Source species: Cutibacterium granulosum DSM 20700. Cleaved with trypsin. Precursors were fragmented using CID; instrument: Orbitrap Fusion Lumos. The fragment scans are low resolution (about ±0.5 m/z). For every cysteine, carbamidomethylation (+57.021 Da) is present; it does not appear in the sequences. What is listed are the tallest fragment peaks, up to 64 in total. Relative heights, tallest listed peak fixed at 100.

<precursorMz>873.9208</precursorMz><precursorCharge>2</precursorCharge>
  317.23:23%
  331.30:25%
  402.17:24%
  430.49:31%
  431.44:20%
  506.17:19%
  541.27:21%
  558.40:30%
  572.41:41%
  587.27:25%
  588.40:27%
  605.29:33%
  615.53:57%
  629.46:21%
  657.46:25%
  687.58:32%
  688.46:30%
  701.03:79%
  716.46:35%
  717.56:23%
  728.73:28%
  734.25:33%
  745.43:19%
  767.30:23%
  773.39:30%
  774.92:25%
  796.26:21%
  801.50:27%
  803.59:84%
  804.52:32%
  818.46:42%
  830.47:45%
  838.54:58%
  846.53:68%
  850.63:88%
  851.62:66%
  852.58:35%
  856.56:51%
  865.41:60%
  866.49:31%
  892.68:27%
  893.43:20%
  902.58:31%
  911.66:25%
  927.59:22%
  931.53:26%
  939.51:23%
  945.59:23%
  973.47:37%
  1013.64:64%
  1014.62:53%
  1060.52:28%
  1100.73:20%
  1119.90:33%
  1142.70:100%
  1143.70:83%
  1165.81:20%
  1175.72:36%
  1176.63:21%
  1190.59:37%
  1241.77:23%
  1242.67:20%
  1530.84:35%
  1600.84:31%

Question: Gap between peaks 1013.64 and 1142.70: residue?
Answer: The gap amounts to 129.06; the matching residue is glutamate (E) at residue mass 129.04.

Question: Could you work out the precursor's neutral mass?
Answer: 1745.827 Da, which is the difference m/z − 1.00728 multiplied by 2.

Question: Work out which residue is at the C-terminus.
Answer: Lysine, K.

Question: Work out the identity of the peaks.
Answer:
| m/z | ion |
|---|---|
| 317.23 | y3 |
| 430.49 | y4 |
| 558.40 | y5 |
| 687.58 | y6 |
| 850.63 | y7 |
| 1013.64 | y8 |
| 1142.70 | y9 |
| 1241.77 | y10 |
| 830.47 | y14^2 |
| 506.17 | b5 |
| 605.29 | b6 |
| 734.25 | b7 |
| 1060.52 | b9 |
| 1600.84 | b14 |
| 587.27 | b6-18 |
| 865.41 | precursor-18^2 |
| 1143.70 | y9 13C |
| 1242.67 | y10 13C |

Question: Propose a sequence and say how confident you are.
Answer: SSAEMVEYYEQLVAK
ID confidence: confident

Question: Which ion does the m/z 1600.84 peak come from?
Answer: Peak at m/z 1600.84, assigned b14: the first 14 residues (SSAEMVEYYEQLVA), charge 1+.